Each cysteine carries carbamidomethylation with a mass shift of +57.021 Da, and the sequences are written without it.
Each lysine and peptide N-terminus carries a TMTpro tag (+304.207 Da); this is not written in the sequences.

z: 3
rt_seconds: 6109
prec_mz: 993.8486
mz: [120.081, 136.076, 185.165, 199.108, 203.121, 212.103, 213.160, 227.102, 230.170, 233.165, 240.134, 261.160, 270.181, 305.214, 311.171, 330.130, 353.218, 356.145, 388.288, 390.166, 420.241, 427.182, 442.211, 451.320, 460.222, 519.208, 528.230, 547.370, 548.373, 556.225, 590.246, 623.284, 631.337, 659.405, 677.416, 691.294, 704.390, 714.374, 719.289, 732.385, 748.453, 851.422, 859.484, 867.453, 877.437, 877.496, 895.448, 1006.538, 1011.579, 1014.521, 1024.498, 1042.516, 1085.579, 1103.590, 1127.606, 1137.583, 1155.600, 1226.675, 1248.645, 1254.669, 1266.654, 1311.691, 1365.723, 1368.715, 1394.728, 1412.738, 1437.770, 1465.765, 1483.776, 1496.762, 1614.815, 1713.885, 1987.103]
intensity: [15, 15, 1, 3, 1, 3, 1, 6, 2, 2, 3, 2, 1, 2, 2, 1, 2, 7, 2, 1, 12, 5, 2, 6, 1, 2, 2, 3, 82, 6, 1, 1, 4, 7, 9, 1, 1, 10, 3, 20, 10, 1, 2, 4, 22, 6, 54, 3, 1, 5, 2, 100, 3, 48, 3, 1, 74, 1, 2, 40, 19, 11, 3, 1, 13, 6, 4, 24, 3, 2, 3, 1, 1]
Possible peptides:
1) DPNTYFIVGTAMVYPEEAEPK: 0.99
Mods: only the fixed ones
Chemical formula: C124[13C]14H209N25[15N]4O41S
Intensity explained: 95%
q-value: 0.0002
Source protein: DNA damage-binding protein 1 (Ddb1, Q9ESW0)
Location: 824-844
Protein's organism: Rattus norvegicus
Measured neutral mass: 2978.524 Da
Stretches of unproven order: P2-N3
Annotated peaks:
y1 +K	451.320
y2 +P	548.373
y3 +E	677.416
y4 +A	748.453
y5 +E	877.496
y6 +E	1006.538
y7 +P	1103.590
y8 +Y	1266.654
y9 +V	1365.723
y10 +M	1496.762
b1 +D	420.241
b3 +PN	631.337
b4 +T	732.385
b5 +Y	895.448
b6 +F	1042.516
b7 +I	1155.600
b8 +V	1254.669
b9 +G	1311.691
b10 +T	1412.738
b11 +A	1483.776
b12 +M	1614.815
b13 +V	1713.885
y3-H2O	659.405
y5-H2O	859.484
y7-H2O	1085.579
y8-H2O	1248.645
b4-H2O	714.374
b5-H2O	877.437
b6-H2O	1024.498
b7-H2O	1137.583
b10-H2O	1394.728
b11-H2O	1465.765
a4	704.390
a5	867.453
a6	1014.521
a7	1127.606
a8	1226.675
internal-IV-CO	185.165
internal-PE-CO	199.108
internal-PN	212.103
internal-IV	213.160
internal-PE	227.102
internal-FI-CO	233.165
internal-FI	261.160
internal-IVG	270.181
internal-EEA	330.130
internal-PEE	356.145
internal-YPE	390.166
internal-PEEA	427.182
internal-YPEE	519.208
internal-PEEAE	556.225
internal-PNTYF	623.284
imm. F	120.081
imm. Y	136.076
intact tag	305.214

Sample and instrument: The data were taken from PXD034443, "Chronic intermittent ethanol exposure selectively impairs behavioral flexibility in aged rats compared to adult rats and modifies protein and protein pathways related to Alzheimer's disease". Origin (species): Rattus norvegicus. Experimental condition: material: hippocampus; time: young adult (8 weeks old at start); tmt mix: ethanol gavage and water gavage rats; fraction: 1. Digest: trypsin. The experiment used Q Exactive HF as its mass spectrometer.